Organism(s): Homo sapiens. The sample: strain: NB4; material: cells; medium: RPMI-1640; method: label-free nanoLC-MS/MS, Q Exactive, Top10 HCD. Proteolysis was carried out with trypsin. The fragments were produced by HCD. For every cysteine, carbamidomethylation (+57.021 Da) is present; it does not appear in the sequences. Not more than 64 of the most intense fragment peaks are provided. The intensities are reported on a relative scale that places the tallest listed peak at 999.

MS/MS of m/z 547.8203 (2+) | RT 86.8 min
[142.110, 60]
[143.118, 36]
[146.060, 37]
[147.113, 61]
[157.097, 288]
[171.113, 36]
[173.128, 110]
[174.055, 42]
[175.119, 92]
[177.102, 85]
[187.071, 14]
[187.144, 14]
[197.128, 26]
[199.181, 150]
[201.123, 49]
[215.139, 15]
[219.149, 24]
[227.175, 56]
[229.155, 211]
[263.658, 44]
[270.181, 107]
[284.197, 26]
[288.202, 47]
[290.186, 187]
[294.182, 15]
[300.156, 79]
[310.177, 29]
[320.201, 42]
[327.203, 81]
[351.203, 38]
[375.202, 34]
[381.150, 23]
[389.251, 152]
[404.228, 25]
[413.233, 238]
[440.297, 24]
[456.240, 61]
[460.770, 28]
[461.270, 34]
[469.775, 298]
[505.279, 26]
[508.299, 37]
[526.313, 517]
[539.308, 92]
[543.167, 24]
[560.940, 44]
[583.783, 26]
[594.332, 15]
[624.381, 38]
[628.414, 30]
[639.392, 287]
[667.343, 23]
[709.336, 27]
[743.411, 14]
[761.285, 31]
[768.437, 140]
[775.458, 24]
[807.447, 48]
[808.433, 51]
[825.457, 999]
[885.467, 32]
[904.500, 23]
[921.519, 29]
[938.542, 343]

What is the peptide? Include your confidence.
[Carbamyl]-LLGELHTLR (high, 99%)

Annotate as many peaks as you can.
175.119: y1 | 288.202: y2 | 389.251: y3 | 526.313: y4 | 263.658: y4++ | 639.392: y5 | 320.201: y5++ | 768.437: y6 | 825.457: y7 | 413.233: y7++ | 938.542: y8 | 469.775: y8++ | 157.097: b1 | 270.181: b2 | 327.203: b3 | 508.299: y4-H2O | 808.433: y7-NH3 | 921.519: y8-NH3 | 539.308: precursor-NH3++ | 143.118: internal-LG-CO | 171.113: internal-LG | 187.071: internal-GE | 187.144: internal-TL-CO | 197.128: internal-TL-H2O | 215.139: internal-TL | 300.156: internal-LGE

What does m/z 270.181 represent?
The peak at m/z 270.181 is b2: the first 2 residues (LL), charge 1+.